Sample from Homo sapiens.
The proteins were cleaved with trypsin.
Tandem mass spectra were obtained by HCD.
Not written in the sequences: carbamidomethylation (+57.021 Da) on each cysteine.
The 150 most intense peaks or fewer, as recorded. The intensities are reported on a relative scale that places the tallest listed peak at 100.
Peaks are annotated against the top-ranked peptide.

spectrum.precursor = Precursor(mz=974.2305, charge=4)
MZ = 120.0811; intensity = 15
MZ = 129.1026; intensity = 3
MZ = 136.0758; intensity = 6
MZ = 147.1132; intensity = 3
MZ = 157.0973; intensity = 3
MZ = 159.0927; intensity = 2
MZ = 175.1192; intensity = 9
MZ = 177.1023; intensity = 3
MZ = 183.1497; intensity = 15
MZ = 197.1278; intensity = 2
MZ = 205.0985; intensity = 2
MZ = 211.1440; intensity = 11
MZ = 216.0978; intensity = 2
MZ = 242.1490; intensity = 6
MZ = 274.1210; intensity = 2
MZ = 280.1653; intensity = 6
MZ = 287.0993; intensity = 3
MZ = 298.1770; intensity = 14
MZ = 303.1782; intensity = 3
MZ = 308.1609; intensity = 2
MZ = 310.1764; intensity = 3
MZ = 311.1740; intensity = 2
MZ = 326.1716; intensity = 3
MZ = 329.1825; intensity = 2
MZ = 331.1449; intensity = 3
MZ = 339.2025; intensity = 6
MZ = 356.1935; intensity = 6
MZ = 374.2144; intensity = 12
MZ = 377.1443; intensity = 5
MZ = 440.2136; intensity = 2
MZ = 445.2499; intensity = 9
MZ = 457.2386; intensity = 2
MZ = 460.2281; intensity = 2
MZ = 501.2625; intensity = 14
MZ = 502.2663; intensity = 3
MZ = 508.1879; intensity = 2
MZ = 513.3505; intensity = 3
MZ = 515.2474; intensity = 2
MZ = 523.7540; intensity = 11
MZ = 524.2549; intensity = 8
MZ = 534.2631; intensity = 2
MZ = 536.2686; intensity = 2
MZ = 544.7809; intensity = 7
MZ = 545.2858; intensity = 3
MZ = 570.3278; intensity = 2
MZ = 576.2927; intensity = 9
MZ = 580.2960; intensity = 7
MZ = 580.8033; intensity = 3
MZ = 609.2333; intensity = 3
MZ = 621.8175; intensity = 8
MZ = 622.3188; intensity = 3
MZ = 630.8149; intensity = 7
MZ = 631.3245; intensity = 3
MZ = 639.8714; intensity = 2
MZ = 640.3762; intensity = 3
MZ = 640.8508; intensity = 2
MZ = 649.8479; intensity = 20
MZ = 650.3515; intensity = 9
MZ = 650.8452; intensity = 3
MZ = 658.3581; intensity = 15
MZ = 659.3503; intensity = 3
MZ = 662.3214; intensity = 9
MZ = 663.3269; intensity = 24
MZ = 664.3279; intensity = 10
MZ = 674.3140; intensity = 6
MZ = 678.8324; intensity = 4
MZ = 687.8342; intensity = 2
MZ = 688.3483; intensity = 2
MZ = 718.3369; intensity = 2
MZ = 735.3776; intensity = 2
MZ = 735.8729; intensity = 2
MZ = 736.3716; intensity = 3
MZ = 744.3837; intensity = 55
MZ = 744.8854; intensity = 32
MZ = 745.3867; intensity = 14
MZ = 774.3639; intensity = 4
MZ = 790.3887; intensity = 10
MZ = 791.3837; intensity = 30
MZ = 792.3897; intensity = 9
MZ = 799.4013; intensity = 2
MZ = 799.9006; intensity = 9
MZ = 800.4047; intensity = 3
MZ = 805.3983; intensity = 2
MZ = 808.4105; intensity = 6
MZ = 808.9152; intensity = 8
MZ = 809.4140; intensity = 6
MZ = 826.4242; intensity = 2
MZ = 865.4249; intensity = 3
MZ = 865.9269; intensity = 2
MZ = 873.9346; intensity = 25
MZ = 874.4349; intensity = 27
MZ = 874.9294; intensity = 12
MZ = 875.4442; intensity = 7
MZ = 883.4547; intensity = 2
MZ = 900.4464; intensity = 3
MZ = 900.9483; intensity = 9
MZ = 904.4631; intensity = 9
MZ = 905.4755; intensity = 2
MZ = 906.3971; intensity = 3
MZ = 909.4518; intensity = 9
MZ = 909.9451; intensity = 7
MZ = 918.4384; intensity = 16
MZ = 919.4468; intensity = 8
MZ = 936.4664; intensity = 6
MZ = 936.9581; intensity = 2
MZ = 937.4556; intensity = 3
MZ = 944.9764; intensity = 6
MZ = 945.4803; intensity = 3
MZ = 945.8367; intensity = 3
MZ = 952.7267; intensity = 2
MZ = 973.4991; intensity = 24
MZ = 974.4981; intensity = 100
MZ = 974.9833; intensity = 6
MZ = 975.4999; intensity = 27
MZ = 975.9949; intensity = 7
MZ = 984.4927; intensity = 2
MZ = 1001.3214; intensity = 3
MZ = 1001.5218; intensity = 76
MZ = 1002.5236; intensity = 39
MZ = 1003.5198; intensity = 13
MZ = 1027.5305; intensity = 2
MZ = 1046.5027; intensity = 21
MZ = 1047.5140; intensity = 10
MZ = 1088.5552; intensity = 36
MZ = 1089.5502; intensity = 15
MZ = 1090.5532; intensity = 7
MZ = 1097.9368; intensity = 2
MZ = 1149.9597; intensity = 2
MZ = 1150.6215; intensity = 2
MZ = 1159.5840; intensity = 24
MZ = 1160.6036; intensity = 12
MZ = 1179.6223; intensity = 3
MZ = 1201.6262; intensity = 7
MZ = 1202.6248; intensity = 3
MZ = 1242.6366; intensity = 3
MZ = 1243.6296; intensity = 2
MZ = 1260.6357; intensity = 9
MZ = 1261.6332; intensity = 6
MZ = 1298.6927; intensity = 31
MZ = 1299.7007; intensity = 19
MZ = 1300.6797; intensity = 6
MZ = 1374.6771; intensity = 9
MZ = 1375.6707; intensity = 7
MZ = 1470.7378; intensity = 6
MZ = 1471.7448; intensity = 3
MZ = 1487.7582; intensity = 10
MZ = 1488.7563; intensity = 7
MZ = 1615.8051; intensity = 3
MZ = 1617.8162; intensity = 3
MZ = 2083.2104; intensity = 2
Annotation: 175.1192 is y1 +R, 303.1782 is y2 +Q, 374.2144 is y3 +A, 445.2499 is y4 +A, 576.2927 is y5 +M, 663.3269 is y6 +S, 791.3837 is y7 +Q, 904.4631 is y8 +L, 1001.5218 is y9 +P, 501.2625 is y9^2, 1088.5552 is y10 +S, 544.7809 is y10^2, 1201.6262 is y11 +L, 1298.6927 is y12 +P, 649.8479 is y12^2, 1470.7378 is y14 +GD, 1617.8162 is y15 +F, 326.1716 is b3 +(-17.03)-QTI, 534.2631 is b5 +AH, 662.3214 is b6 +Q, 790.3887 is b7 +Q, 918.4384 is b8 +Q, 1046.5027 is b9 +Q, 523.7540 is b9^2, 1159.5840 is b10 +L, 580.2960 is b10^2, 1260.6357 is b11 +T, 630.8149 is b11^2, 1374.6771 is b12 +N, 687.8342 is b12^2, 1487.7582 is b13 +L, 744.3837 is b13^2, 1615.8051 is b14 +Q, 808.4105 is b14^2, 873.9346 is b15^2 +M, 909.4518 is b16^2 +A, 944.9764 is b17^2 +A, 774.3639 is y7-NH3, 984.4927 is y9-NH3, 536.2686 is y10-NH3^2, 640.8508 is y12-H2O^2, 308.1609 is b3-H2O, 515.2474 is b9-NH3^2, 1242.6366 is b11-H2O, 621.8175 is b11-H2O^2, 678.8324 is b12-H2O^2, 735.3776 is b13-H2O^2, 799.4013 is b14-H2O^2, 799.9006 is b14-NH3^2, 865.4249 is b15-NH3^2, 900.9483 is b16-NH3^2, 936.4664 is b17-NH3^2, 298.1770 is a3, 177.1023 is internal-GF-CO, 183.1497 is internal-PL-CO, 205.0985 is internal-GF, 211.1440 is internal-PL, 216.0978 is internal-TN, 242.1490 is internal-QL, 274.1210 is internal-MAA, 311.1740 is internal-LTN-H2O, 329.1825 is internal-LTN, 331.1449 is internal-QMA, 339.2025 is internal-PLQ, 356.1935 is internal-NLQ, 377.1443 is internal-GFGD, 457.2386 is internal-QLTN, 120.0811 is imm(F), 524.2549 is b9^2 13C, 545.2858 is y10^2 13C, 580.8033 is b10^2 13C, 622.3188 is b11-H2O^2 13C, 650.3515 is y12^2 13C, 664.3279 is y6 13C, 735.8729 is b13-H2O^2 13C, 736.3716 is b13-H2O^2 13C2, 744.8854 is b13^2 13C, 745.3867 is b13^2 13C2, 792.3897 is y7 13C, 800.4047 is b14-NH3^2 13C, 808.9152 is b14^2 13C, 809.4140 is b14^2 13C2, 865.9269 is b15-NH3^2 13C, 874.4349 is b15^2 13C, 874.9294 is b15^2 13C2, 919.4468 is b8 13C, 945.4803 is b17^2 13C, 1002.5236 is y9 13C, 1003.5198 is y9 13C2, 1047.5140 is b9 13C, 1089.5502 is y10 13C, 1090.5532 is y10 13C2, 1202.6248 is y11 13C, 1243.6296 is b11-H2O 13C, 1261.6332 is b11 13C, 1299.7007 is y12 13C, 1375.6707 is b12 13C, 1471.7448 is y14 13C, 1488.7563 is b13 13C
Proposed sequence: (-17.03)-QTIAHQQQQLTNLQMAAVTMGFGDPLSPLQSMAAQR (0.99)
Theoretical neutral mass: 3892.9022 Da; Precursor error: -2.4 ppm; Share of listed intensity explained: 75%; Source protein: Poly(U)-binding-splicing factor PUF60 (PUF60, Q9UHX1); Protein positions: 86-121; Organism: Homo sapiens; Measured neutral mass: 3892.893 Da; Order not shown by the fragments: Q1-I3, A4-H5, V18-G21, G23-D24